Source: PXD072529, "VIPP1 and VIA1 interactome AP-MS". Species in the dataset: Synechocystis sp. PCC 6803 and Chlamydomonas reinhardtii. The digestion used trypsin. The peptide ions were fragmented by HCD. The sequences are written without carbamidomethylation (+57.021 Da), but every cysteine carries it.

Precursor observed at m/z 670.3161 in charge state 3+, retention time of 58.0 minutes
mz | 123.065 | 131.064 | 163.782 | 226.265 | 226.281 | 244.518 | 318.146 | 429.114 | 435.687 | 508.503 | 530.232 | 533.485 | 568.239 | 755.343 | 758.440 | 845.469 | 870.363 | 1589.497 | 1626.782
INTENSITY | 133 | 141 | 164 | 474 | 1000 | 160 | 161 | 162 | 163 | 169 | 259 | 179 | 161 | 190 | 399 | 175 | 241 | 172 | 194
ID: GRGDGSPQDM[Oxidation]FSPLTQATK
Assignment confidence: probable
Competing matches: none close
Modifications: oxidation on M10
Error: -2.8 ppm
Share of listed intensity explained: 30%
Bond coverage: 5 of 18
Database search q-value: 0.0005
Measured neutral mass: 2007.926 Da
Order not shown by the fragments: G1-S6, P7-Q8, M10-F11, P13-K19
Fragment ions: 435.687 b9^2, 530.232 b6, 755.343 b8, 758.440 y7, 845.469 y8, 870.363 b9